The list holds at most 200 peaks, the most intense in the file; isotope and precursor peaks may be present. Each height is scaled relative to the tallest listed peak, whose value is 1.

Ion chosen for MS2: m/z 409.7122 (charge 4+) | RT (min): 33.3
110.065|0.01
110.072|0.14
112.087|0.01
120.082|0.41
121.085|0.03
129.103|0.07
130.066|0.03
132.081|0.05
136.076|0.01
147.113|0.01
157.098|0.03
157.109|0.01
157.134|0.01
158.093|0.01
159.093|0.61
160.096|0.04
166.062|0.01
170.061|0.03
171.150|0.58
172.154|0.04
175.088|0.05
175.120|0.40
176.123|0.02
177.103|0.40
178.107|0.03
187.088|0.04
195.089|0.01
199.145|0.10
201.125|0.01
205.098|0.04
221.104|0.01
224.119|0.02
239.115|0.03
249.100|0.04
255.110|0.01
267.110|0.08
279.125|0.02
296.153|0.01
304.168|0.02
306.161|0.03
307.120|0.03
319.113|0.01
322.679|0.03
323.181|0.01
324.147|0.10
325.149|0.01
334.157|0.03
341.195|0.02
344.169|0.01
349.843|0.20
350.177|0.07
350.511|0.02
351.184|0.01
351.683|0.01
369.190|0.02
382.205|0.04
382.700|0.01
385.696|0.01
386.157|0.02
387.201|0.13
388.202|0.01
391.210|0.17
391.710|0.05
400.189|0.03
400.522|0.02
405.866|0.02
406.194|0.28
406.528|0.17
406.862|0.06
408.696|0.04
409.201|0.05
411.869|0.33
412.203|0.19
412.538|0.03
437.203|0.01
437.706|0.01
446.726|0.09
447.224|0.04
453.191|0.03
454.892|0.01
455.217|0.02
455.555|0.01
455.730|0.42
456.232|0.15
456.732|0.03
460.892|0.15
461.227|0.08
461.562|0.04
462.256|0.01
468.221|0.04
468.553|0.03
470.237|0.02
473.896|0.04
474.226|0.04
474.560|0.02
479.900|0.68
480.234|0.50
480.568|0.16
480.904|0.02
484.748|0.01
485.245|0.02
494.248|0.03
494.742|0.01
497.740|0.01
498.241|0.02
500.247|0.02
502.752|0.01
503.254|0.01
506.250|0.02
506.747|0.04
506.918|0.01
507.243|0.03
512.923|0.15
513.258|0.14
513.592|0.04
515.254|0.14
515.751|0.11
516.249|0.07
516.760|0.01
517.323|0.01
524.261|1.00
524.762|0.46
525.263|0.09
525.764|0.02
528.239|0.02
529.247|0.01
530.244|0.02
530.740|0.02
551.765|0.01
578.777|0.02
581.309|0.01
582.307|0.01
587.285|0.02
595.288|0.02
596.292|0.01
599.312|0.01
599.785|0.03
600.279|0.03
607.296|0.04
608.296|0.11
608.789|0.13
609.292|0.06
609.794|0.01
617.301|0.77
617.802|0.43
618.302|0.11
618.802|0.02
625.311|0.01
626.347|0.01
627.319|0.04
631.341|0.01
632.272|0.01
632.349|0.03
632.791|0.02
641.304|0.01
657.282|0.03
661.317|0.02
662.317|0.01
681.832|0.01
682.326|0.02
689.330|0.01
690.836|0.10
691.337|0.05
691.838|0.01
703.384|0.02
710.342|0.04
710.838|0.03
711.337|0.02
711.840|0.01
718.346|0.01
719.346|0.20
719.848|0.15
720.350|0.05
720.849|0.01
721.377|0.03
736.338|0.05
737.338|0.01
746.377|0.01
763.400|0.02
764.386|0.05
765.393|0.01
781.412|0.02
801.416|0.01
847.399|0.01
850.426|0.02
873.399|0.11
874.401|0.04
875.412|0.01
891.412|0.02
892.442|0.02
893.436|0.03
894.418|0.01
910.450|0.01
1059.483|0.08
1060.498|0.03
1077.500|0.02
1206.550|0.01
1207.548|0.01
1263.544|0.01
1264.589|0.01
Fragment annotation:
* 175.120 = y1 +R
* 387.201 = y3 +PD
* 322.679 = y5 2+ +TR
* 781.412 = y6 +H
* 391.210 = y6 2+
* 910.450 = y7 +E
* 455.730 = y7 2+
* 524.261 = y8 2+ +H
* 349.843 = y8 3+
* 617.301 = y9 2+ +W
* 411.869 = y9 3+
* 690.836 = y10 2+ +F
* 460.892 = y10 3+
* 719.346 = y11 2+ +G
* 479.900 = y11 3+
* 512.923 = y12 3+ +V
* 199.145 = b2 +VV
* 157.109 = y1-H2O
* 158.093 = y1-NH3
* 369.190 = y3-H2O
* 627.319 = y5-NH3
* 763.400 = y6-H2O
* 764.386 = y6-NH3
* 382.205 = y6-H2O 2+
* 382.700 = y6-NH3 2+
* 892.442 = y7-H2O
* 893.436 = y7-NH3
* 446.726 = y7-H2O 2+
* 515.254 = y8-H2O 2+
* 608.296 = y9-H2O 2+
* 608.789 = y9-NH3 2+
* 681.832 = y10-H2O 2+
* 682.326 = y10-NH3 2+
* 710.342 = y11-H2O 2+
* 171.150 = a2
* 129.103 = int(VG-CO)
* 157.098 = int(VG)
* 177.103 = int(GF-CO)
* 205.098 = int(GF)
* 221.104 = int(HT-H2O)
* 239.115 = int(HT)
* 249.100 = int(HE-H2O)
* 267.110 = int(HE)
* 296.153 = int(WH-CO)
* 304.168 = int(VGF)
* 306.161 = int(FW-CO)
* 324.147 = int(WH)
* 334.157 = int(FW)
* 453.191 = int(WHE)
* 470.237 = int(TRPD)
* 528.239 = int(GFWH)
* 110.072 = H immonium
* 112.087 = R-NH3 immonium
* 120.082 = F immonium
* 159.093 = W immonium
* 121.085 = F immonium 13C
* 160.096 = W immonium 13C
* 172.154 = a2 13C
* 176.123 = y1 13C
* 178.107 = int(GF-CO) 13C
* 323.181 = y5 2+ 13C
* 325.149 = int(WH) 13C
* 350.177 = y8 3+ 13C
* 350.511 = y8 3+ 13C2
* 388.202 = y3 13C
* 391.710 = y6 2+ 13C
* 412.203 = y9 3+ 13C
* 412.538 = y9 3+ 13C2
* 447.224 = y7-H2O 2+ 13C
* 456.232 = y7 2+ 13C
* 456.732 = y7 2+ 13C2
* 461.227 = y10 3+ 13C
* 461.562 = y10 3+ 13C2
* 480.234 = y11 3+ 13C
* 480.568 = y11 3+ 13C2
* 480.904 = y11 3+ 13C3
* 513.258 = y12 3+ 13C
* 513.592 = y12 3+ 13C2
* 515.751 = y8-H2O 2+ 13C
* 516.249 = y8-H2O 2+ 13C2
* 524.762 = y8 2+ 13C
* 525.263 = y8 2+ 13C2
* 525.764 = y8 2+ 13C3
* 529.247 = int(GFWH) 13C
* 609.292 = y9-NH3 2+ 13C
* 609.794 = y9-NH3 2+ 13C2
* 617.802 = y9 2+ 13C
* 618.302 = y9 2+ 13C2
* 618.802 = y9 2+ 13C3
* 691.337 = y10 2+ 13C
* 691.838 = y10 2+ 13C2
* 710.838 = y11-H2O 2+ 13C
* 711.337 = y11-H2O 2+ 13C2
* 711.840 = y11-H2O 2+ 13C3
* 719.848 = y11 2+ 13C
* 720.350 = y11 2+ 13C2
* 720.849 = y11 2+ 13C3
* 765.393 = y6-NH3 13C
Peptide matches:
1) VVGFWHEHTRPDR [99%]
Chemical formula: C74H106N24O19 | Precursor error: +8.0 ppm | Explained intensity: 82% | Bond coverage: 10 of 12 | Neutral mass: 1634.820 Da | Order not shown by the fragments: T9-R10, P11-D12

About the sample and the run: Sample species: Homo sapiens. Acquired with HCD fragmentation.